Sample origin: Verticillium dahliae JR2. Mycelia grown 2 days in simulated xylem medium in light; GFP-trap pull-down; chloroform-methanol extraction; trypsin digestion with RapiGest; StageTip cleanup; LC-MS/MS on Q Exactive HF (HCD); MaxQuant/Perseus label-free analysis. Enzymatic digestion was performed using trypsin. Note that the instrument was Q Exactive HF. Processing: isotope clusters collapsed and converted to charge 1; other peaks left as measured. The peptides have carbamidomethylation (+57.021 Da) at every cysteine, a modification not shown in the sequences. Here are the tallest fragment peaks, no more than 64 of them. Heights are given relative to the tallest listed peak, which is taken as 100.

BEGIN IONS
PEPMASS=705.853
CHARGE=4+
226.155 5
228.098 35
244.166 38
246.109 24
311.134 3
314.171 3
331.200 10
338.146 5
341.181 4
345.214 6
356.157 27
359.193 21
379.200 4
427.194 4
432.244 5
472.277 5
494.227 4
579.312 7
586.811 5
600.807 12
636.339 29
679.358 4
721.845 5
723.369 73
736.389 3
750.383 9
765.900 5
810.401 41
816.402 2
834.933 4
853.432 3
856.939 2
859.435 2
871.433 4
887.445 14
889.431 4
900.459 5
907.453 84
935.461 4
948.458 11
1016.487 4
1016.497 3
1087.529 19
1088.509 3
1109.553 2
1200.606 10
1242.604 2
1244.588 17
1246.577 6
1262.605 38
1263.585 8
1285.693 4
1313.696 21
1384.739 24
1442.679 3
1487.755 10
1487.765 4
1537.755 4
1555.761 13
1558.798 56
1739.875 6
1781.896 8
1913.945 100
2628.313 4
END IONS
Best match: SSALIAEHGKDIQHAPGSNPSSGFSTPK
Confidence: 99%
Modified residues: none
Theoretical neutral mass: 2819.3838 Da
Matched intensity: 73%
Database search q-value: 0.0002
Specificity: one end was not made by the enzyme
Order not shown by the fragments: S1-A3, A6-D11, I12-H14, P16-G17, P27-K28
Matched peaks:
y2-H2O	226.155
b3-H2O	228.098
y2	244.166
b3	246.109
internal-IAE	314.171
a4	331.200
internal-AEH	338.146
b4-H2O	341.181
y3	345.214
internal-PGSN	356.157
b4	359.193
y4	432.244
b5	472.277
y5	579.312
y6	636.339
y7	723.369
y8	810.401
b17++	856.939
b18++	900.459
y9	907.453
b11	1109.553
y13-H2O	1244.588
y13	1262.605
b14	1487.765
b15	1558.798
b18-H2O	1781.896
b19	1913.945
y26-H2O	2628.313